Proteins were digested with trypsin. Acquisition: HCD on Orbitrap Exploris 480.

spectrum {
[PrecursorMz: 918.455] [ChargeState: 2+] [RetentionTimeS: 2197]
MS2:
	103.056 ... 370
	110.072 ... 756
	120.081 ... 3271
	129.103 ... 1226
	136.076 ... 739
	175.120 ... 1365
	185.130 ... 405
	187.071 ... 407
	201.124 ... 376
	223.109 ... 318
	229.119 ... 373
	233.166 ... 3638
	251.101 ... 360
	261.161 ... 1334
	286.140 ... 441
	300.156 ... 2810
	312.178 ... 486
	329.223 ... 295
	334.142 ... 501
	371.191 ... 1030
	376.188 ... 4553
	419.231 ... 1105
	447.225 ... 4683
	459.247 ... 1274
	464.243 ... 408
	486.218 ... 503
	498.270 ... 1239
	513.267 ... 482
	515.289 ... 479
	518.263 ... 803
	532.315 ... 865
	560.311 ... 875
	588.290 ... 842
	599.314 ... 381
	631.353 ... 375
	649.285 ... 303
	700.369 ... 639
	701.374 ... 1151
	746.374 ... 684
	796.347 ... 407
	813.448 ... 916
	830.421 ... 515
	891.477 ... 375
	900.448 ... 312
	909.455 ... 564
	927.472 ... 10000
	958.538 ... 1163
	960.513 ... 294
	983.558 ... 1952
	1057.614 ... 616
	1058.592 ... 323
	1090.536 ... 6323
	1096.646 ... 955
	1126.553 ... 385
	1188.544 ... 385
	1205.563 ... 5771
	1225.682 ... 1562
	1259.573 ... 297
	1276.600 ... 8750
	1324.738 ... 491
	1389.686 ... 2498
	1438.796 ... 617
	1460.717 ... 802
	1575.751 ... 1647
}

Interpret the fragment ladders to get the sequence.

Precursor (2+) at m/z 918.455: neutral mass 1834.895 Da.

From a start of water plus a proton (19.018), the y ions read from the C-terminal end:
y1 175.120: +156.102 = R
y2 312.178: +137.058 = H
y3 459.247: +147.069 = F
y4 588.290: +129.043 = E
y5 701.374: +113.084 = L/I
y6 830.421: +129.047 = E
y7 927.472: +97.051 = P
y8 1090.536: +163.064 = Y
y9 1205.563: +115.027 = D
y10 1276.600: +71.037 = A
y11 1389.686: +113.086 = L/I
y12 1460.717: +71.031 = A
y13 1575.751: +115.034 = D
How far from the last y ion to MH+? 260.15 = a gap (could be F + L/I, in either order)

b series, read from the N-terminus, beginning at a proton (1.007):
b2 261.161: +260.154 = a gap (could be F + L/I, in either order)
b3 376.188: +115.027 = D
b4 447.225: +71.037 = A
b5 560.311: +113.086 = L/I
b6 631.353: +71.042 = A
b7 746.374: +115.021 = D

Sequence with mass gaps: <gap 260.154>DALADYPELEFHR. I and L are not distinguished.

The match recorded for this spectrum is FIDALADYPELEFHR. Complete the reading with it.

260.154 Da is FI, whose residues add up to 260.152.
Its calculated mass is 1834.889 Da, and the precursor gives 1834.895.

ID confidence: high
What each peak is:
  927.472 y(7)
  1276.600 y(10)
  1090.536 y(8)
  1205.563 y(9)
  447.225 b(4)
  376.188 b(3)
  233.166 a(2)
  120.081 imm. F
  300.156 IDA internal
  1389.686 y(11)
  1575.751 y(13)
  175.120 y(1)
  261.161 b(2)
  459.247 y(3)
  701.374 y(5)
  419.231 a(4)
  371.191 DALA internal
  560.311 b(5)
  532.315 a(5)
  588.290 y(4)
  1460.717 y(12)
  110.072 imm. H
  136.076 imm. Y
  746.374 b(7)
  909.455 precursor-H2O^2
  830.421 y(6)
  312.178 y(2)
  464.243 y(7)^2
  187.071 DA internal
  185.130 AL internal
  1188.544 y(9)-NH3
  201.124 ID-CO internal
  631.353 b(6)
  229.119 ID internal
  1259.573 y(10)-NH3
Probably mixed in: VADLNVEIGIITTPPER (2+), giving b(3) 286.140, y(4) 498.270, b(5) 513.267, y(5) 599.314, y(6) 700.369, y(7) 813.448, y(9) 983.558, y(10) 1096.646, y(11) 1225.682, y(13) 1438.796